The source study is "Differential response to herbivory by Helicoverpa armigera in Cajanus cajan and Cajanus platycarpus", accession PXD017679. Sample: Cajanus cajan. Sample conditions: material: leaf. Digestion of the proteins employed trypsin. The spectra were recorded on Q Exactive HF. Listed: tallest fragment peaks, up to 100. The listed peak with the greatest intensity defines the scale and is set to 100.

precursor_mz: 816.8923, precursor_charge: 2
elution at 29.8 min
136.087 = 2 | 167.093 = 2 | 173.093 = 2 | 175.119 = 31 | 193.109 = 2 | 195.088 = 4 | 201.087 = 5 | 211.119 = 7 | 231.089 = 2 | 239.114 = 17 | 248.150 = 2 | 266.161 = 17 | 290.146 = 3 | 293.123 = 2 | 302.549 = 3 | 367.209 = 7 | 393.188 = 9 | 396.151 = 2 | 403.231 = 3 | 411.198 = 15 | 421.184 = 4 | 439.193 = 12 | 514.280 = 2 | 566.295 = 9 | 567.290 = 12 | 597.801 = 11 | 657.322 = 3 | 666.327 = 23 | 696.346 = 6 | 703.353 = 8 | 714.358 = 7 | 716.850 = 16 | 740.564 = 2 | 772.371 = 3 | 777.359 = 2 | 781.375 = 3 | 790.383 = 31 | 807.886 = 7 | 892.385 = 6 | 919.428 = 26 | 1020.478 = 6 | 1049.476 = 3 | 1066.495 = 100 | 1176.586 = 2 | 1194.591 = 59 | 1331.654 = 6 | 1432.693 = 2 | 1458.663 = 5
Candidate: AETHKFESHYIDR (prob. 0.99)
Chemical formula: C72H105N21O23
Theoretical neutral mass: 1631.7692 Da
Precursor mass error: +0.5 ppm
Matched intensity: 91%
Bonds covered: 12 of 12
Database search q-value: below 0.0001
Source protein: Dipeptidyl peptidase family member 6 (KK1_025964, A0A151SBS0)
Location: 616-628
Protein's organism: Cajanus cajan
Annotated peaks: y1 at 175.119 | y2 at 290.146 | y3 at 403.231 | y4 at 566.295 | y5 at 703.353 | y6 at 790.383 | y7 at 919.428 | y8 at 1066.495 | y9 at 1194.591 | y9²⁺ at 597.801 | y10 at 1331.654 | y10²⁺ at 666.327 | y11 at 1432.693 | y11²⁺ at 716.850 | y12²⁺ at 781.375 | b2 at 201.087 | b4 at 439.193 | b5 at 567.290 | b6 at 714.358 | b12 at 1458.663 | y6-H2O at 772.371 | y9-H2O at 1176.586 | y10-H2O²⁺ at 657.322 | b4-H2O at 421.184 | b6-H2O at 696.346 | b9-H2O at 1049.476 | a2 at 173.093 | a4 at 411.198 | p-H2O²⁺ at 807.886 | internal TH-CO at 211.119 | internal TH at 239.114 | internal HK at 266.161 | internal THK at 367.209 | internal THKF at 514.280